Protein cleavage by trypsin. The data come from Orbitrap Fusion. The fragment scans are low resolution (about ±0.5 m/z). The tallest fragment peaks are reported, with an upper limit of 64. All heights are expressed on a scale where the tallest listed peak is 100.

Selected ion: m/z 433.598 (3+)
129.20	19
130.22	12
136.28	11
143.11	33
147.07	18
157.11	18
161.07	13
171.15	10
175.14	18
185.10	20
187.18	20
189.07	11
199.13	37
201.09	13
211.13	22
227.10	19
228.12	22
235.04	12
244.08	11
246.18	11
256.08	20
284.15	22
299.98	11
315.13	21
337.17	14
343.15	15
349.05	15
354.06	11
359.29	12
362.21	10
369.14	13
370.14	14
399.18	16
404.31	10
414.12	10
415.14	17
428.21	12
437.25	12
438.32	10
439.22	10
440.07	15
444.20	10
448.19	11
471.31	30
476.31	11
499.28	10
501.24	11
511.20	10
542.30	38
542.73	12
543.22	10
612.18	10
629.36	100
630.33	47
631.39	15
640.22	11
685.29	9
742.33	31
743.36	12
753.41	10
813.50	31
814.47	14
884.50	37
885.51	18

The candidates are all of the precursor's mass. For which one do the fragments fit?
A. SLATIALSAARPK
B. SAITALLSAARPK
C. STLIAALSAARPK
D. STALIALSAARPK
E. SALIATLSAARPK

Candidate C, STLIAALSAARPK. Number of matched b and y ions: 9 for A, 10 for B, 13 for C, 10 for D and 8 for E.

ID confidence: 0.99
Fragment ions:
147.07 → y1
161.07 → a2
189.07 → b2
227.10 → y2-NH3
244.08 → y2
284.15 → b3-H2O
315.13 → y6^2+
471.31 → y4
499.28 → y10^2+
542.30 → y5
629.36 → y6
630.33 → y6 iso1
742.33 → y7
743.36 → y7 iso1
813.50 → y8
814.47 → y8 iso1
884.50 → y9
885.51 → y9 iso1